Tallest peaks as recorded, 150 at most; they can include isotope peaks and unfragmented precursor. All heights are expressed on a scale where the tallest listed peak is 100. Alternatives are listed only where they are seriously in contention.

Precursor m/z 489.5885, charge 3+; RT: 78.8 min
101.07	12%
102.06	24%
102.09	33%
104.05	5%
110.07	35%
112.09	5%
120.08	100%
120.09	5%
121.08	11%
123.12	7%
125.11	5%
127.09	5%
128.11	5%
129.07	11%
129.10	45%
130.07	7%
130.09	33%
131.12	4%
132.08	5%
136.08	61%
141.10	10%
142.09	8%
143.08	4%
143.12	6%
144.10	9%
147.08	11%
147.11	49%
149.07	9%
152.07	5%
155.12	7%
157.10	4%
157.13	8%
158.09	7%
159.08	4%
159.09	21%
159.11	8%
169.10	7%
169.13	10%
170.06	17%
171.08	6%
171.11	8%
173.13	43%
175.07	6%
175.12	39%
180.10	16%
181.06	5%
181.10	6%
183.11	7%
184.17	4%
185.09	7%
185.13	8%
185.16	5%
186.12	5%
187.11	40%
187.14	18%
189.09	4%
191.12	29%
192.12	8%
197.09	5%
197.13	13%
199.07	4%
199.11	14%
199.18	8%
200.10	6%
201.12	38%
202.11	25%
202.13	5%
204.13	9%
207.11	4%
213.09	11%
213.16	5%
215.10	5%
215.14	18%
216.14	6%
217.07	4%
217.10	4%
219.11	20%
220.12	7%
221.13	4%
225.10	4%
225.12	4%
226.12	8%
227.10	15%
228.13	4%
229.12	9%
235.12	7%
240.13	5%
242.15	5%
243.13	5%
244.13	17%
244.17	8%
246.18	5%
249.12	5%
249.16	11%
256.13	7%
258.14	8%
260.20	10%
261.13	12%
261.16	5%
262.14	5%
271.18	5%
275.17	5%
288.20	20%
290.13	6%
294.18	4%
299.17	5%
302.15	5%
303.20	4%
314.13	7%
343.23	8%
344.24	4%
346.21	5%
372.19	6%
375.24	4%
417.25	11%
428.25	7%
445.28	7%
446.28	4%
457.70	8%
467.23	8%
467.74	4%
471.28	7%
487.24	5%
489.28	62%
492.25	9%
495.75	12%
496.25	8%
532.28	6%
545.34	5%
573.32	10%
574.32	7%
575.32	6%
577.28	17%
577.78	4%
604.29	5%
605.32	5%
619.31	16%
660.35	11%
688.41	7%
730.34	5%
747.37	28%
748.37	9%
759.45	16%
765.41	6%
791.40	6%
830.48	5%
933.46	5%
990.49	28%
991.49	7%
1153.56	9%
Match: LSLYGK[Carboxymethyl]QSDELR [0.75]
Peak assignments:
  175.12 y1
  288.20 y2
  417.25 y3
  532.28 y4
  619.31 y5
  747.37 y6
  933.46 y7
  467.23 y7²⁺
  990.49 y8
  495.75 y8²⁺
  1153.56 y9
  577.28 y9²⁺
  201.12 b2
  158.09 y1-NH3
  271.18 y2-NH3
  730.34 y6-NH3
  487.24 y8-NH3²⁺
  183.11 b2-H2O
  173.13 a2
  372.19 int. GK[Carboxymethyl]Q
  101.07 imm. Q
  102.06 imm. E
  112.09 imm. R-NH3
  136.08 imm. Y
  202.13 b2 iso1
  467.74 y7²⁺ iso1
  496.25 y8²⁺ iso1
  577.78 y9²⁺ iso1
  748.37 y6 iso1
  991.49 y8 iso1

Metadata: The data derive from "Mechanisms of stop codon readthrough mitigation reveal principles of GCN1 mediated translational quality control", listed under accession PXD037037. Organisms in this study: Caenorhabditis elegans and Homo sapiens. enzyme=trypsin. Measured on Q Exactive HF (HCD).